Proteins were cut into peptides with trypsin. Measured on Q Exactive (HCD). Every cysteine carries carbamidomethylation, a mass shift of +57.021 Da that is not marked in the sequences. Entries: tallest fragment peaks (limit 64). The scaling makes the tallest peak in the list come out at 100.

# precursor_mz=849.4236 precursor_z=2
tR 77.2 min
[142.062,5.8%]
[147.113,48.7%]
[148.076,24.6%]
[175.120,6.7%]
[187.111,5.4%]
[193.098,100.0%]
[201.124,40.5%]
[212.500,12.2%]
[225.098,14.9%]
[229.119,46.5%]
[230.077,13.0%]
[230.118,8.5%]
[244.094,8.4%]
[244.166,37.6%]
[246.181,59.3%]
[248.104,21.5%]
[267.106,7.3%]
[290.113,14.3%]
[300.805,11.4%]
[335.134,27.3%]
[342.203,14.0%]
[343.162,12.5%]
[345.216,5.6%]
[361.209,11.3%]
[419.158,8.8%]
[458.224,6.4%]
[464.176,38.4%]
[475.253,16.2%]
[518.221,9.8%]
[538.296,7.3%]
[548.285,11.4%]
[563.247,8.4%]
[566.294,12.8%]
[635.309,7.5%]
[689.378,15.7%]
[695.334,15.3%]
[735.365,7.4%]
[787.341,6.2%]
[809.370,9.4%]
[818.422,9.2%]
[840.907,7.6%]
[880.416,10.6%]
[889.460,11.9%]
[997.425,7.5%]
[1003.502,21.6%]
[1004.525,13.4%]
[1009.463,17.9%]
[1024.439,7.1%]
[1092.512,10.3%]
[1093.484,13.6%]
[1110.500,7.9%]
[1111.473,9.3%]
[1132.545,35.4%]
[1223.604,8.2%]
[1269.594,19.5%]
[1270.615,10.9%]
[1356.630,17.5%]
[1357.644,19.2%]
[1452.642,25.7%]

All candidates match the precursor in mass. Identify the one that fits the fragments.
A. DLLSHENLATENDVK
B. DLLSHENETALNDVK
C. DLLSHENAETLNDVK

Option C.

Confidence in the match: firm, 99%
Ion assignments:
y2 246.181
y1 147.113
b2 229.119
a2 201.124
y10 1132.545
b13 1452.642
y9 1003.502
y11 1269.594
y12 isotope 1357.644
b9 1009.463
y12 1356.630
y4 475.253
y6 689.378
b6 695.334
int(SH) 225.098
b3 342.203
b10-NH3 1093.484
int(ND) 230.077
b5 566.294
int(LND) 343.162
y8 889.460
b5-H2O 548.285
y3 361.209
b8 880.416
b10-H2O 1092.512
b7 809.370
y7 818.422
int(EN) 244.094
b11 1223.604
b10 1110.500
parent-NH3^2+ 840.907
y11^2+ 635.309
y13^2+ 735.365
a5 538.296
y4-NH3 458.224